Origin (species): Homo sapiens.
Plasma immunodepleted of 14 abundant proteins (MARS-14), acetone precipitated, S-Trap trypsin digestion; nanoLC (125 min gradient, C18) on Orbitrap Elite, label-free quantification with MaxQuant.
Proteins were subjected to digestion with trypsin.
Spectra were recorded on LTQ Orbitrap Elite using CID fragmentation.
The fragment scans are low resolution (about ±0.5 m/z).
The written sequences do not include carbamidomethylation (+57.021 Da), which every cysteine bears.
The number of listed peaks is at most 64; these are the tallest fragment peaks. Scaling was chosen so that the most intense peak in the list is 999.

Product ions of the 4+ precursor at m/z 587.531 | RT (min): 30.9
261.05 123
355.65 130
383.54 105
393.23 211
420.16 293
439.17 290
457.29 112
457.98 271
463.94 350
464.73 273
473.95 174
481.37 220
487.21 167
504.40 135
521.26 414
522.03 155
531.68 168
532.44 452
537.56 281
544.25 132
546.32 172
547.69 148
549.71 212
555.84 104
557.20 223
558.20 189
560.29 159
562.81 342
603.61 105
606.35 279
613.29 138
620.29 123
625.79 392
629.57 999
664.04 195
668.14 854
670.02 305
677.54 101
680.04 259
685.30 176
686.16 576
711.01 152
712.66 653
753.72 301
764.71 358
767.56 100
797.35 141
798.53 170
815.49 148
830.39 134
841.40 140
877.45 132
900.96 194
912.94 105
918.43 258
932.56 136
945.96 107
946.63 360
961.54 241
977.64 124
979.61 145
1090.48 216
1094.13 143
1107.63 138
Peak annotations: y(9)++ (521.26) | y(11)++ +ES (629.57) | y(11)+++ (420.16) | y(12)++ +I (686.16) | y(16)++ (945.96) | b(4) (457.29) | b(7) +DEE (830.39) | b(9) +FI (1090.48) | b(12)++ +ESN (711.01) | b(4)-H2O (439.17) | y(6) or b(17)+++ (668.14)
Best candidate: VNKDDEEFIESNKMHAIN(+0.98)GR
Confidence: 0.35
Could also be: VNKDDEEFIESN(+0.98)KMHAINGR - 0.05; another sequence or form - 0.60